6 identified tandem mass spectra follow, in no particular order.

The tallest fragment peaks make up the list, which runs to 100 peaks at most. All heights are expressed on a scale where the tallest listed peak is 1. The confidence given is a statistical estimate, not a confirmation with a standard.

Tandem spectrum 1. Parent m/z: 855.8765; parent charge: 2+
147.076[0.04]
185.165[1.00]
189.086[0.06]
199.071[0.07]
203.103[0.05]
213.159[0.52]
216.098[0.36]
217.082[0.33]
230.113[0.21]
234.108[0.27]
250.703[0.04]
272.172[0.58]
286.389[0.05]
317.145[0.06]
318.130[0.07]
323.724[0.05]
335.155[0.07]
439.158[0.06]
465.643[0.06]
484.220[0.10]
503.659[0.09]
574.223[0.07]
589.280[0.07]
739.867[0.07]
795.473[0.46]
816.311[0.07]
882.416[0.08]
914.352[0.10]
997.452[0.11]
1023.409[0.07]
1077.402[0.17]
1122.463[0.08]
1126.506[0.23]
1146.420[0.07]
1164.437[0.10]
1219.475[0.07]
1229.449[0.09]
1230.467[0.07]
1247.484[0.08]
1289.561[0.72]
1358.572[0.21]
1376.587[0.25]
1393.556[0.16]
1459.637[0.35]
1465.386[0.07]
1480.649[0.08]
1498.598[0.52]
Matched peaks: 234.108 (y_2); 335.155 (y_3); 1023.409 (y_9); 1122.463 (y_10); 1498.598 (y_14); 213.159 (b_2); 589.280 (b_6); 882.416 (b_9); 997.452 (b_10); 1126.506 (b_11); 1289.561 (b_12); 1376.587 (b_13); 216.098 (y_2-H2O); 217.082 (y_2-NH3); 317.145 (y_3-H2O); 318.130 (y_3-NH3); 1219.475 (y_11-H2O); 1393.556 (y_13-H2O); 1358.572 (b_13-H2O); 1459.637 (b_14-H2O); 185.165 (a_2); 189.086 (internal-ST); 230.113 (internal-TQ); 439.158 (internal-GHDE)
Rank 1: IVSSSDVGHDEYSTQS
Probability: 99%
Protein's organism: Homo sapiens

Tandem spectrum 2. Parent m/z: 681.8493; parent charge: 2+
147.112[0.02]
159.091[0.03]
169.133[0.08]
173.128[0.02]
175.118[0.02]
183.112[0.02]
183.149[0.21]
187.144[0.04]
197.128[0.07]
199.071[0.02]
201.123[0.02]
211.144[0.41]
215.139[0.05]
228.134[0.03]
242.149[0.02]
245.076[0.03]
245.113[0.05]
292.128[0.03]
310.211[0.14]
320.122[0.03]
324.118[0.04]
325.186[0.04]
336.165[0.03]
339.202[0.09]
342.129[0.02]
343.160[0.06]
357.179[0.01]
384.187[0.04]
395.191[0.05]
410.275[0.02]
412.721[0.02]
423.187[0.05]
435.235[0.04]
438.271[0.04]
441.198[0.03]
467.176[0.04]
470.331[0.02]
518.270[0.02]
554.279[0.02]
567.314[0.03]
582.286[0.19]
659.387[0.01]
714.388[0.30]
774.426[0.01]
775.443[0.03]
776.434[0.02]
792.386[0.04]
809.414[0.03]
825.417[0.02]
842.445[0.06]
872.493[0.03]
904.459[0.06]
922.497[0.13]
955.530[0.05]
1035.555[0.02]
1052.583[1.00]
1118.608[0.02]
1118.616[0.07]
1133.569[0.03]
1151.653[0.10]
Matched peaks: 384.187 (y_3); 582.286 (y_5); 809.414 (y_7); 922.497 (y_8); 1118.616 (y_10); 245.076 (b_2); 342.129 (b_3); 441.198 (b_4); 554.279 (b_5); 792.386 (y_7-NH3); 324.118 (b_3-H2O); 423.187 (b_4-H2O)
Rank 1: EDPVLQVPTHVE
Probability: 99%
Protein's organism: Homo sapiens

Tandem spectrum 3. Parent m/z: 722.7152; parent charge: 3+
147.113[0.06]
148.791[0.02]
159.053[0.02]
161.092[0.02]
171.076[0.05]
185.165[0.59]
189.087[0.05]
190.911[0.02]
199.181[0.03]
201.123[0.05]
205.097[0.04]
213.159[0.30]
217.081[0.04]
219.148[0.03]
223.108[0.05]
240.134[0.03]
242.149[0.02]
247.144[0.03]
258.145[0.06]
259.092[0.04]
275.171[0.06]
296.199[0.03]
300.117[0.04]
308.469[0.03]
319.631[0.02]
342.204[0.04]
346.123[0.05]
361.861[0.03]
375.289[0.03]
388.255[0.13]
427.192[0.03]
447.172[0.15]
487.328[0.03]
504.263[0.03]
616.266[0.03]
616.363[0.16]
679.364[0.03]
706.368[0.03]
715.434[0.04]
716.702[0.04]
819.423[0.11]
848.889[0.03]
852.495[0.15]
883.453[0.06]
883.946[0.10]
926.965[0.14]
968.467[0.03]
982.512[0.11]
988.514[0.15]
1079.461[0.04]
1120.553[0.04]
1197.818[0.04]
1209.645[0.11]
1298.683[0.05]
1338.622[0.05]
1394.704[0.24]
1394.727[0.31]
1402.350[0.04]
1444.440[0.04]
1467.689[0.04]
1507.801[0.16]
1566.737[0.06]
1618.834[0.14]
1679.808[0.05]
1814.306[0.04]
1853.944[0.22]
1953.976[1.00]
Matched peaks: 147.113 (y_1); 275.171 (y_2); 388.255 (y_3); 487.328 (y_4); 616.363 (y_5); 715.434 (y_6); 852.495 (y_7); 1209.645 (y_10); 1394.727 (y_12); 1507.801 (y_13); 883.453 (y_15++); 926.965 (y_16++); 1953.976 (y_17); 213.159 (b_2); 1679.808 (b_15); 258.145 (y_2-NH3); 1618.834 (y_14-H2O); 296.199 (b_3-H2O); 185.165 (a_2); 161.092 (internal-TS-CO); 171.076 (internal-TS-H2O); 189.087 (internal-TS); 201.123 (internal-VT); 217.081 (internal-SE); 242.149 (internal-LQ); 259.092 (internal-EE); 342.204 (internal-EVL); 346.123 (internal-SEE); 447.172 (internal-TSEE)
Rank 1: IVTSEELGQDLEHVEVLQK
Probability: 99%
Protein's organism: Homo sapiens

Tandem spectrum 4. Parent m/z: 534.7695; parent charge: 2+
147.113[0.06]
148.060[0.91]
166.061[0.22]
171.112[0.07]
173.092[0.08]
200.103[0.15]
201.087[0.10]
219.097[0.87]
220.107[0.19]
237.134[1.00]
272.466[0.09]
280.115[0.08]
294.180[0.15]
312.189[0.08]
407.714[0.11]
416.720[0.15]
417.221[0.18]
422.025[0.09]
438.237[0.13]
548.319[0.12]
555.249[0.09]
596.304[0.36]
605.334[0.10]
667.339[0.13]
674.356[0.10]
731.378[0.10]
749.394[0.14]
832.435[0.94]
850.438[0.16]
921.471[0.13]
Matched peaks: 148.060 (y_1); 219.097 (y_2); 237.134 (b_2); 548.319 (b_5); 605.334 (b_6); 749.394 (b_8); 850.438 (b_9); 921.471 (b_10); 201.087 (y_2-H2O); 417.221 (b_4-H2O); 674.356 (b_7-H2O); 731.378 (b_8-H2O); 832.435 (b_9-H2O); 416.720 (b_9-H2O++); 171.112 (internal-LG); 173.092 (internal-TA); 294.180 (internal-PTL-H2O); 312.189 (internal-PTL)
Rank 1: VHPTLGSGTAE
Probability: 99%
Protein's organism: Homo sapiens

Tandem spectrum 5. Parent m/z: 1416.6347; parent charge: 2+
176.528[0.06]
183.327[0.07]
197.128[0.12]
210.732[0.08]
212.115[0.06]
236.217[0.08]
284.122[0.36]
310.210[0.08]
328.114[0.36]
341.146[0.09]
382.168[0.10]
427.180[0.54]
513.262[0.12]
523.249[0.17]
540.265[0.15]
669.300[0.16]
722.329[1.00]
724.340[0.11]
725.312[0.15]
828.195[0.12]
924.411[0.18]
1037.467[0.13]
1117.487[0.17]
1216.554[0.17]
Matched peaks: 722.329 (y_7); 924.411 (y_9); 1037.467 (y_10); 328.114 (b_3); 427.180 (b_4); 540.265 (b_5); 669.300 (b_6); 1117.487 (b_10); 1216.554 (b_11); 197.128 (internal-PV); 284.122 (internal-EGP); 310.210 (internal-PVI); 341.146 (internal-PADG)
Rank 1: DDPVIEGPMYVTEMAFLSDPADGSLY
Probability: 90%
Protein's organism: Homo sapiens

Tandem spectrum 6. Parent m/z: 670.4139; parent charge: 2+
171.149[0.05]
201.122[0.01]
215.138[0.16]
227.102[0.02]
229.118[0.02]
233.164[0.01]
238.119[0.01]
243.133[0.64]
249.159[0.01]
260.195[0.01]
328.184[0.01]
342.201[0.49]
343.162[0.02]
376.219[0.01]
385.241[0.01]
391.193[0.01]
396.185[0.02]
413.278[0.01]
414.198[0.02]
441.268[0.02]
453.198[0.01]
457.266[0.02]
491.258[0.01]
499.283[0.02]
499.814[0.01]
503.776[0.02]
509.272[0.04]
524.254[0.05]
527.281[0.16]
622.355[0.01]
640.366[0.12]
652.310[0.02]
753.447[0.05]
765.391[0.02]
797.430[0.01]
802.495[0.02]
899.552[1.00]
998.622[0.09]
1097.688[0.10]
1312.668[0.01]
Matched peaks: 260.195 (y_2); 802.495 (y_8); 899.552 (y_9); 998.622 (y_10); 499.814 (y_10++); 1097.688 (y_11); 243.133 (b_2); 342.201 (b_3); 441.268 (b_4); 215.138 (a_2); 201.122 (internal-EV-CO); 229.118 (internal-EV); 328.184 (internal-EVV); 343.162 (internal-PSAS); 385.241 (internal-SALI); 414.198 (internal-PSASA); 527.281 (internal-PSASAL)
Rank 1: IEVVPSASALIIK
Probability: 85%
Protein's organism: Homo sapiens

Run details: Organism: Homo sapiens. Affinity purification mass spectrometry in LS174T colon epithelial cells compared interaction partners of FLAG-tagged IRE1beta and IRE1alpha against empty-vector control cells. Transgene expression was induced with doxycycline, with three pulldown repeats per condition. The digestion used trypsin. Data were collected on Q Exactive. Fragment peaks have been charge-reduced to 1+ wherever their charge could be determined.